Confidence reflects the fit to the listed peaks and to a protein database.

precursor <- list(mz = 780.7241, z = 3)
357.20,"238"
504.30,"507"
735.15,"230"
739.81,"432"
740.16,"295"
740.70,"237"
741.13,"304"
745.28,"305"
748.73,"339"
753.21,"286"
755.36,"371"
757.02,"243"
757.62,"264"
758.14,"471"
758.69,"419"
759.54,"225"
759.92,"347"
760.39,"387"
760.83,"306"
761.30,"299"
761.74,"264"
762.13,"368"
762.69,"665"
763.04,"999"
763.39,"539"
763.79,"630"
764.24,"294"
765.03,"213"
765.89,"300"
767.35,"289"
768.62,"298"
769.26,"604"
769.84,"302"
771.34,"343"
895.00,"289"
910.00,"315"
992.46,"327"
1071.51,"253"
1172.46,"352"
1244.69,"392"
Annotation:
357.20,y3 +PIK
504.30,y4 +F
1071.51,y19^2+
768.62,b14^2+
992.46,b18^2+
760.39,b7-18
910.00,b17-18^2+
Possible peptides:
1) VVDDTTFTVDLNQSDSVFPIK - tentative, 60%
2) anything else - tentative, 40%
Neutral mass: 2339.150 Da

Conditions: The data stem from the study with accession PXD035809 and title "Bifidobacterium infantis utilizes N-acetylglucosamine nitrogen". Species listed for the study: Bifidobacterium longum subsp. infantis and Bifidobacterium longum subsp. infantis ATCC 15697 = JCM 1222 = DSM 20088. The study tests whether Bifidobacterium longum subsp. infantis can use the nitrogen in N-acetylglucosamine (NAG), an amino sugar residue of human milk oligosaccharides, as a nitrogen source. The type strain was grown in modified MRS with complex nitrogen, L-cysteine only, or L-cysteine plus NAG, in triplicate. Some cultures carried 15N-labeled NAG or 15N-labeled L-cysteine so that incorporation into the proteome could be tracked and compared. Conditions of this sample: strain: ATCC 15697 (UMA 272); material: cells; medium: modified MRS with L-cysteine 0.03% only; time: mid-exponential phase. The sample was digested using trypsin. These spectra were measured on Orbitrap Fusion. Fragments were measured at unit resolution, so match them within 0.5 m/z.